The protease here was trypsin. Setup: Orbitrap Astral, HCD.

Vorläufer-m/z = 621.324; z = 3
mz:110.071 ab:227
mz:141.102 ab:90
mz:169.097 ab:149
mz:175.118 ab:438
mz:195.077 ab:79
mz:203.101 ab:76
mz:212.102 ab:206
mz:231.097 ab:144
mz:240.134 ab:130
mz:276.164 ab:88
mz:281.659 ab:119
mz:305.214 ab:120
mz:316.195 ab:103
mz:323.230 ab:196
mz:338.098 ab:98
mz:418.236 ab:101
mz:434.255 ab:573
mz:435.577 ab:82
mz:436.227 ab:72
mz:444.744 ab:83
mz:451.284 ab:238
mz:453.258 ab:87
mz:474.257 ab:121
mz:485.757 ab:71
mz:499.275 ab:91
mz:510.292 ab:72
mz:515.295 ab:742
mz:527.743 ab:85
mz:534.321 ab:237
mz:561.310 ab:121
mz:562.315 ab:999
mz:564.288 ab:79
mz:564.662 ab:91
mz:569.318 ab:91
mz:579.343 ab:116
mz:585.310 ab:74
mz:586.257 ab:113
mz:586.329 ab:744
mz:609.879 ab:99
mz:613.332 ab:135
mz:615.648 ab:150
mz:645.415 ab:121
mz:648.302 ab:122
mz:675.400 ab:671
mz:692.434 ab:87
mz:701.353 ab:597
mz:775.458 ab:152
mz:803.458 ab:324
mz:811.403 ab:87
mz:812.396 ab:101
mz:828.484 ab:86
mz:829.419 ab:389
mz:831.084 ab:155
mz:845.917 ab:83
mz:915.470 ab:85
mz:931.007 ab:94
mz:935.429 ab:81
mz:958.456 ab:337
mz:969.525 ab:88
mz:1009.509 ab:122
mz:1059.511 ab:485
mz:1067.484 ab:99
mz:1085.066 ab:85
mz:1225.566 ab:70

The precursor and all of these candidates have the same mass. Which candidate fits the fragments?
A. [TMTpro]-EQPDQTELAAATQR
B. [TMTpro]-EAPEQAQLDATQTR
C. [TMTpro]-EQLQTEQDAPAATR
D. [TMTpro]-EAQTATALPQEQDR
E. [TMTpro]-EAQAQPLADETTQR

Answer: C
Match counts for b and y ions: 3 for A, 3 for B, 13 for C, 2 for D and 2 for E.

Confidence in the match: 0.99
What each peak is:
| m/z | ion |
|---|---|
| 141.102 | int AP-CO |
| 169.097 | int AP |
| 175.118 | y1 |
| 203.101 | int TE-CO |
| 231.097 | int TE |
| 240.134 | int APA |
| 276.164 | y2 |
| 305.214 | intact tag |
| 418.236 | y4 |
| 434.255 | b1 |
| 515.295 | y5 |
| 534.321 | a2 |
| 562.315 | b2 |
| 586.329 | y6 |
| 615.648 | p-NH3+++ |
| 675.400 | b3 |
| 701.353 | y7 |
| 775.458 | a4 |
| 803.458 | b4 |
| 811.403 | y8-H2O |
| 812.396 | y8-NH3 |
| 829.419 | y8 |
| 958.456 | y9 |
| 1059.511 | y10 |